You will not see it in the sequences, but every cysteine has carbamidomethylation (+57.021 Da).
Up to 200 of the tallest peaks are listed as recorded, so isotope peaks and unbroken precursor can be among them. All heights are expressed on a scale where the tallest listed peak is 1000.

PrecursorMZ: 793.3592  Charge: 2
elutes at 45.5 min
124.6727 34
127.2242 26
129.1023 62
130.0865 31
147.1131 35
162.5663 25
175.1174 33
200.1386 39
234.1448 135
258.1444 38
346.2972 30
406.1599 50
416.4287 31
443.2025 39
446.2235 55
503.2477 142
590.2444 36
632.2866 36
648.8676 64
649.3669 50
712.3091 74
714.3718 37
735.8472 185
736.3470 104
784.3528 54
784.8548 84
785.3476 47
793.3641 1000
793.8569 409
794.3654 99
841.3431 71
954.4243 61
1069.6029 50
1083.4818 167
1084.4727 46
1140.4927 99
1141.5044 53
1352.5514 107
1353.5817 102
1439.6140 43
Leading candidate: DGGGRGPDELEGPDSK 99%
Mods: none; Precursor mass error: +1.4 ppm; Taxon: Homo sapiens; Order not shown by the fragments: G2-R5, G6-D8, P13-D14
Annotated peaks: 147.1131 y1 | 234.1448 y2 | 446.2235 y4 | 503.2477 y5 | 632.2866 y6 | 735.8472 y15^2 | 443.2025 b5 | 712.3091 b8 | 841.3431 b9 | 954.4243 b10 | 1083.4818 b11 | 1140.4927 b12 | 1352.5514 b14 | 1439.6140 b15 | 129.1023 y1-H2O | 130.0865 y1-NH3 | 784.3528 precursor-H2O^2 | 784.8548 precursor-NH3^2 | 793.3641 precursor^2 | 736.3470 y15^2 isotope | 1141.5044 b12 isotope

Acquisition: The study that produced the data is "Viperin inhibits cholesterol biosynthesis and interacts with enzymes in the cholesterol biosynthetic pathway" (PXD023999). This sample is of Homo sapiens origin. Conditions of this sample: strain: HEK293T; material: cells; genotype: 3x-FLAG-viperin overexpression; treatment: anti-FLAG pull-down; extract: anti-FLAG immunoprecipitation. Proteolytic enzyme: trypsin. Peptides were fragmented with HCD and the spectra were recorded on Orbitrap Fusion.